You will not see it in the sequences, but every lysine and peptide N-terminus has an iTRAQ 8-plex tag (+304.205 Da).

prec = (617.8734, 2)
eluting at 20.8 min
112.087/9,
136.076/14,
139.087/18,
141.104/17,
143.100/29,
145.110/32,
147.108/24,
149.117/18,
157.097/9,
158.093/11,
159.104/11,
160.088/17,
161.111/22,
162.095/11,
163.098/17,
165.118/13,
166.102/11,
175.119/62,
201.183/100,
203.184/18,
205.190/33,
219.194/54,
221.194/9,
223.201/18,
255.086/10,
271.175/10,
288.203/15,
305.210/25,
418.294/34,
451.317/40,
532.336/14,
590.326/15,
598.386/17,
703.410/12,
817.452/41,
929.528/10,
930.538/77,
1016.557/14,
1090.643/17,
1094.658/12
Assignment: LNLSSQIR
Confidence: confident
Mods: only the fixed ones | Molecular formula: C46[13C]7H95N16[15N]O16 | Precursor mass error: -2.1 ppm | Share of listed intensity explained: 28% | Cleavages seen: 5 of 7 | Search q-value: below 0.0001 | Neutral mass: 1233.732 Da | Residues whose order the peaks leave open: S4-Q6
Fragment assignments: 175.12 is y1 | 817.45 is y7 | 418.29 is b1 | 305.21 is cleaved tag | 288.20 is y2 | 590.33 is y5 | 532.34 is b2 | 703.41 is y6 | 158.09 is y1-NH3 | 929.53 is b6-H2O | 271.18 is y2-NH3 | 112.09 is Imm-R-NH3

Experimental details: Species of origin: Acanthochromis polyacanthus. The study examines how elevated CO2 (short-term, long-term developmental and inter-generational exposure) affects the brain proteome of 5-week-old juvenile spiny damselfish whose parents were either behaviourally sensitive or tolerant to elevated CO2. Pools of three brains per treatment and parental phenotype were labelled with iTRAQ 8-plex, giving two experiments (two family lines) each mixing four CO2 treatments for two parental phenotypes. Recorded for this sample: material: whole brain; time: juvenile, 5 weeks old; extract: protein, tryptic peptides, SCX fractionated; mixed channels: control and elevated CO2 (short-term, long-term, inter-generational) for sensitive and tolerant parental phenotypes. The sample was digested using trypsin. The mass spectrometer used for acquisition was Q Exactive HF.